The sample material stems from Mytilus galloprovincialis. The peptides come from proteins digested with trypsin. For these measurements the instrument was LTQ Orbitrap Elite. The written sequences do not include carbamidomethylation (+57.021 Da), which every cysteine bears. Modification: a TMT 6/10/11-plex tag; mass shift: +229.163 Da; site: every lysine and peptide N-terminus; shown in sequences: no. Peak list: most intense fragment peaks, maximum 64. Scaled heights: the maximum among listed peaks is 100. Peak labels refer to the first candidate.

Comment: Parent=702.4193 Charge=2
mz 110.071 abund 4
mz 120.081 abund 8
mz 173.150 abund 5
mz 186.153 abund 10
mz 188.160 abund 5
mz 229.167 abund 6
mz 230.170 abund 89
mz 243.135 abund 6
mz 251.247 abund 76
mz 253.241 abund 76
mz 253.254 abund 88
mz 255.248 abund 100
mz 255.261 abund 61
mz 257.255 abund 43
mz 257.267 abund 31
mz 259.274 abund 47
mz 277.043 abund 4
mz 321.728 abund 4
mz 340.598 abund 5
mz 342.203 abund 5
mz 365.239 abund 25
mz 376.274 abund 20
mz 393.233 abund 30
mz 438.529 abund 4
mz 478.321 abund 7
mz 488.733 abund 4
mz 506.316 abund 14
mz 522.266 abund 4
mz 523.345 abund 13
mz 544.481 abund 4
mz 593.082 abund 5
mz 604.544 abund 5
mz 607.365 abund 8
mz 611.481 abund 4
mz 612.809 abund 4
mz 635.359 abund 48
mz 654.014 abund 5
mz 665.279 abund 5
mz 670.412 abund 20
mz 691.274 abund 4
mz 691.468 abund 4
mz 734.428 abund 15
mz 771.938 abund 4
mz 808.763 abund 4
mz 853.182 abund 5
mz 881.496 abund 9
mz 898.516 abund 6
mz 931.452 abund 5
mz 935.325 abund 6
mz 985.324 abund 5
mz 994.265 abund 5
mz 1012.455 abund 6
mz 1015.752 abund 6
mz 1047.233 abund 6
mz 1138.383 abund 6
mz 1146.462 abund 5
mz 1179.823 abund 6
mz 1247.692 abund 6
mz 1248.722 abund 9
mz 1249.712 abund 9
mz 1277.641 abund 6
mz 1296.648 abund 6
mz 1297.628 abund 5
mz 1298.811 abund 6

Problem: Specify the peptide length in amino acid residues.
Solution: Residues: 7.

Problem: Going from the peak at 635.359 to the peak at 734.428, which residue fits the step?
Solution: The two peaks differ by 99.069; this matches valine (V), residue mass 99.068.

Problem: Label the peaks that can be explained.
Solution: 376.274 y1, 523.345 y2, 670.412 y3, 898.516 y5, 393.233 b1, 506.316 b2, 635.359 b3, 734.428 b4, 881.496 b5, 365.239 a1, 478.321 a2, 607.365 a3, 342.203 int IEV, 120.081 F immonium, 230.170 cleaved tag

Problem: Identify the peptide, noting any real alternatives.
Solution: YIEVFFK
Estimated probability: 0.99

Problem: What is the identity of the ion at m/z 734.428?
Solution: m/z 734.428 is labelled b4, which refers to the first 4 residues (YIEV), charge 1+.

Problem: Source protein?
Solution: Uncharacterized protein (MGAL_10B085626, A0A8B6GBM6), residues 165 to 171.